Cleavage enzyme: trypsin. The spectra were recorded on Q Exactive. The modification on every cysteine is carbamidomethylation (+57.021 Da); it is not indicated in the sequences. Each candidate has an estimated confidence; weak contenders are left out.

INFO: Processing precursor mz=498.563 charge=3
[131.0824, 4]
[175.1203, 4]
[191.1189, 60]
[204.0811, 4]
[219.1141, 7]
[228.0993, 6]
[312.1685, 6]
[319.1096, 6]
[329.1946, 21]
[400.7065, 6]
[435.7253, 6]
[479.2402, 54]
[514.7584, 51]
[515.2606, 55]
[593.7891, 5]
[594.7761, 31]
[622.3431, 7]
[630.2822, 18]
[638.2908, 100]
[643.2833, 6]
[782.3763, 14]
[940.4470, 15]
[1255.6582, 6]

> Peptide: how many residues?
Its length is 14 residues.

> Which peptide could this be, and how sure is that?
AFSCASACGPRPGR
ID confidence: 99%

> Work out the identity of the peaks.
175.1203 y1, 329.1946 y3, 435.7253 y8^2, 479.2402 y9^2, 514.7584 y10^2, 594.7761 y11^2, 638.2908 y12^2, 219.1141 b2, 312.1685 y3-17, 622.3431 y6-17, 782.3763 y7-17, 940.4470 y9-17, 191.1189 a2, 319.1096 internal SCA, 515.2606 y10^2 M+1